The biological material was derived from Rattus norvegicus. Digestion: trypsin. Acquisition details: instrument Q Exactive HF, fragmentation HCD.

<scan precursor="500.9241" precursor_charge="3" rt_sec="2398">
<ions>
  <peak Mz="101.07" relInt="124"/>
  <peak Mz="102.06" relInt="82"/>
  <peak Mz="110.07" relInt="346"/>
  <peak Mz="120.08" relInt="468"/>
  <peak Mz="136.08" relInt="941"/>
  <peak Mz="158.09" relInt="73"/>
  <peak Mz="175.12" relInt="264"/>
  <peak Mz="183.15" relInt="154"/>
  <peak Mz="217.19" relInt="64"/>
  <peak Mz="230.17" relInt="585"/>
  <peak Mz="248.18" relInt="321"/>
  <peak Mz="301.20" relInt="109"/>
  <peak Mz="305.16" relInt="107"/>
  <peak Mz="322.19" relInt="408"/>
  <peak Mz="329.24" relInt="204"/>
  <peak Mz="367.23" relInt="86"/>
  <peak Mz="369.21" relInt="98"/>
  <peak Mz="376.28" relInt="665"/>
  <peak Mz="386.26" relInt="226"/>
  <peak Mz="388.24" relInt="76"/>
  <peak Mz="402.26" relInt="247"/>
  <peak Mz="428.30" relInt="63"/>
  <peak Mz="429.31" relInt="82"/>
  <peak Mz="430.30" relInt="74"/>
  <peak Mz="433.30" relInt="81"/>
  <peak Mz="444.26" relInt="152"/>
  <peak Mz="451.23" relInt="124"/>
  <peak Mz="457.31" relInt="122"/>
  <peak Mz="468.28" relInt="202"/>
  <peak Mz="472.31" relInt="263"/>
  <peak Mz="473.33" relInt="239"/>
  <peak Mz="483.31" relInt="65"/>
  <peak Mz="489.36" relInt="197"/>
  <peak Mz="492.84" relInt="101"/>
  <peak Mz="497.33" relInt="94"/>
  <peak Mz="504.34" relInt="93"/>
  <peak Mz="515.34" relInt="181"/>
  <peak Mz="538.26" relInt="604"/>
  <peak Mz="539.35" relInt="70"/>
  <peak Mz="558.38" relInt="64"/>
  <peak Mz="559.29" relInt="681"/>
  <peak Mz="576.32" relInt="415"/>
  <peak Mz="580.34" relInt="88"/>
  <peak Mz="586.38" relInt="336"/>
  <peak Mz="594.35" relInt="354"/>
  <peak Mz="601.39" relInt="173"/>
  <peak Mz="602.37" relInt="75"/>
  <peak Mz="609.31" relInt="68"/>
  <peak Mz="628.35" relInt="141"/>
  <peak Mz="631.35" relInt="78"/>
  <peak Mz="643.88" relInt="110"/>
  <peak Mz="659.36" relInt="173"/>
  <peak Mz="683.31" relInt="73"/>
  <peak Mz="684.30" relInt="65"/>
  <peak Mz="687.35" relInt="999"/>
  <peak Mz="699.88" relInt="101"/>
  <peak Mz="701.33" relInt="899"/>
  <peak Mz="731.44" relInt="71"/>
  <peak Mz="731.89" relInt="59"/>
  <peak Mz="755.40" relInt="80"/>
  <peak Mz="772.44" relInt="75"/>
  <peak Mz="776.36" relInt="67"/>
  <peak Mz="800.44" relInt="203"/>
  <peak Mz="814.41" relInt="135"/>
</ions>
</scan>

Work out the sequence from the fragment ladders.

For precursor m/z 500.9241 and charge 3+: neutral mass 1499.750 Da.

y ions read from the C-terminal end; the starting point is water plus a proton (19.018):
y1 175.12: +156.10 = R
y2 322.19: +147.07 = F
y3 451.23: +129.04 = E
y4 538.26: +87.03 = S
y5 701.33: +163.07 = Y
y6 814.41: +113.08 = L/I
Gap between the last y ion and the whole peptide (MH+): 686.35 = a stretch of undetermined residues

Beginning at a proton (1.007), read the b ions from the N-terminus:
b1 329.24: +328.23 = V with the terminal +229.16
b2 444.26: +115.02 = D
b3 559.29: +115.03 = D
b4 687.35: +128.06 = Q
b5 800.44: +113.09 = L/I

[TMT6plex]-VDDQIYSEFR matches; calculated mass 1499.746 Da. The ladders do not distinguish L from I.

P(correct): 0.99
Annotated peaks:
  101.07 imm Q
  102.06 imm E
  120.08 imm F
  136.08 imm Y
  158.09 y1-NH3+
  175.12 y1+
  230.17 tag ion
  305.16 y2-NH3+
  322.19 y2+
  329.24 b1+
  444.26 b2+
  451.23 y3+
  538.26 y4+
  559.29 b3+
  659.36 a4+
  683.31 y5-H2O+
  684.30 y5-NH3+
  687.35 b4+
  701.33 y5+
  772.44 a5+
  800.44 b5+
  814.41 y6+